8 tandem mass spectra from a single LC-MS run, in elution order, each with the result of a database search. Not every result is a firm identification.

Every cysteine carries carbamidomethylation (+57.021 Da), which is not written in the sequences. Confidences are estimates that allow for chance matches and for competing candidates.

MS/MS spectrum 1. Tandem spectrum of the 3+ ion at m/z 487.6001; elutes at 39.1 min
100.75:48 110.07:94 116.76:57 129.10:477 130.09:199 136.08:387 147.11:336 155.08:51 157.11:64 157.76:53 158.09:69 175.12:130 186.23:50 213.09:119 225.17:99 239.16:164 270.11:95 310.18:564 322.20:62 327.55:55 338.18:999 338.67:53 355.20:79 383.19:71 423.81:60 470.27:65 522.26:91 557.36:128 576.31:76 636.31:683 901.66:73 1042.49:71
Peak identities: -
Shortlist: unknown

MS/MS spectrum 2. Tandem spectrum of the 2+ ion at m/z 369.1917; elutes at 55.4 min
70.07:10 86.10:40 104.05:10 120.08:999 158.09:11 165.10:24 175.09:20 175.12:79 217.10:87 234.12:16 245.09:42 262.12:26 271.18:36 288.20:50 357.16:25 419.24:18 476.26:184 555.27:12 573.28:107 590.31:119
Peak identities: -
Shortlist: no reliable match

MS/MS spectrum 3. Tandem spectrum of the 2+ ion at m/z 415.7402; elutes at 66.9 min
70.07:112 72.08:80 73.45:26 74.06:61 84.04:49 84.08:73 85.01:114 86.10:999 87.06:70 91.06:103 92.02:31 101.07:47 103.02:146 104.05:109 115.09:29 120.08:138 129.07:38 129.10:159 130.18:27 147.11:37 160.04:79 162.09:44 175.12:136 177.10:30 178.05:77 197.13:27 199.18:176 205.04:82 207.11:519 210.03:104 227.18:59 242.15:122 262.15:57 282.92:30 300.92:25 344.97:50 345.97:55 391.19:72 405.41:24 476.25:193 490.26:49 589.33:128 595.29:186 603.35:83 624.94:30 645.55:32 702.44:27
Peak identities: 86.10 imm(L/I), 175.12 y1, 589.33 y5, 242.15 b2, 72.08 imm(V), 262.15 y2, 84.04 imm(Q-17), 490.26 y4, 101.07 a1
Shortlist:
1. QLVDLSR (40%)
2. AGLLSVDR (15%)
Another sequence also explains some of the peaks.

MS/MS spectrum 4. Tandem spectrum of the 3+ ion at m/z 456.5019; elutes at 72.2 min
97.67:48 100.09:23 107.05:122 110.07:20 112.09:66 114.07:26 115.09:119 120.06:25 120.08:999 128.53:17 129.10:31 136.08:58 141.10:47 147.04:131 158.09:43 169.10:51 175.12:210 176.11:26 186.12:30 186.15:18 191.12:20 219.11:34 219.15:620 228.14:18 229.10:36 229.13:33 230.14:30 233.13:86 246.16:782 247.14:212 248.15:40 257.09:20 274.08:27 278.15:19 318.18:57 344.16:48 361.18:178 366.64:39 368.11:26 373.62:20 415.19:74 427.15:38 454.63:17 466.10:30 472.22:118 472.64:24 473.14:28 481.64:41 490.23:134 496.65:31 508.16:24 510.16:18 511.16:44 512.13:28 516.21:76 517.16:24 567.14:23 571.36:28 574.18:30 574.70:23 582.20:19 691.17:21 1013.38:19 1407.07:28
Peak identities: -
Shortlist: no confident match

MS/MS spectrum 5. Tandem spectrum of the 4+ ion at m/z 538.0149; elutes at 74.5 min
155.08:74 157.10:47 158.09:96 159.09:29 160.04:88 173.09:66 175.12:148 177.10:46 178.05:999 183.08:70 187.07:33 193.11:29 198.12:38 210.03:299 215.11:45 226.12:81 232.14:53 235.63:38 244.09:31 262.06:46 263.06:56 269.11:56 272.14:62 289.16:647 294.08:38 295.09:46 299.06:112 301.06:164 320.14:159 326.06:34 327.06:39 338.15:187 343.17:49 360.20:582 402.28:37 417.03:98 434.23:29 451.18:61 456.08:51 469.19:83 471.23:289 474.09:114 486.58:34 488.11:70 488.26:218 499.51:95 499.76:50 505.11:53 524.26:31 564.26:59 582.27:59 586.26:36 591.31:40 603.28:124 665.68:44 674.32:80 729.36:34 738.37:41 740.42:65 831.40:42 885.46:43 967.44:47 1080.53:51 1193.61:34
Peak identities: -
Shortlist: unidentified

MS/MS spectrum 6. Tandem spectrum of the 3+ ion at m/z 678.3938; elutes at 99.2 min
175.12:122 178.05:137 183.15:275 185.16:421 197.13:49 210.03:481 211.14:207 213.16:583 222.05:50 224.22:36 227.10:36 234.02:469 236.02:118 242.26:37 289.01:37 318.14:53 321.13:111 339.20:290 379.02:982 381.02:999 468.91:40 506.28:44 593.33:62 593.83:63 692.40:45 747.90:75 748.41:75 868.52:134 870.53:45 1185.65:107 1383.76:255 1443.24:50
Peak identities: -
Shortlist: unassigned

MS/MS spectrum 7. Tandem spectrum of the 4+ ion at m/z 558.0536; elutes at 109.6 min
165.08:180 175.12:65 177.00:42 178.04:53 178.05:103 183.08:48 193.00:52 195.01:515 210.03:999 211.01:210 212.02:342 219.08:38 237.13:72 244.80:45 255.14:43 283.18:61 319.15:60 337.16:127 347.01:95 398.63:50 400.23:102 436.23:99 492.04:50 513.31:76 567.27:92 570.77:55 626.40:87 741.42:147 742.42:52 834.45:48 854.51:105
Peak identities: 400.23 b3, 626.40 b5, 513.31 b4, 175.12 y1
Shortlist:
1. [+42.0106]-MIIIIIIIMNAGDNMGKGNR (35%)

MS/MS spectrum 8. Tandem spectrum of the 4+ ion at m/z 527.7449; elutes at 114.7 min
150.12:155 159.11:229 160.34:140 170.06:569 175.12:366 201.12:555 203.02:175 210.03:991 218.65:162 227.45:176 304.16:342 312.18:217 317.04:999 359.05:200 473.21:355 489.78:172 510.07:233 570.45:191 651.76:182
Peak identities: -
Shortlist: no reliable match

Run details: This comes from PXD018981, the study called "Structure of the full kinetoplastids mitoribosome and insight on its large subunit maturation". Species in the dataset: Leishmania tarentolae and Trypanosoma cruzi cruzi. Digested with trypsin. Data were collected on Q Exactive.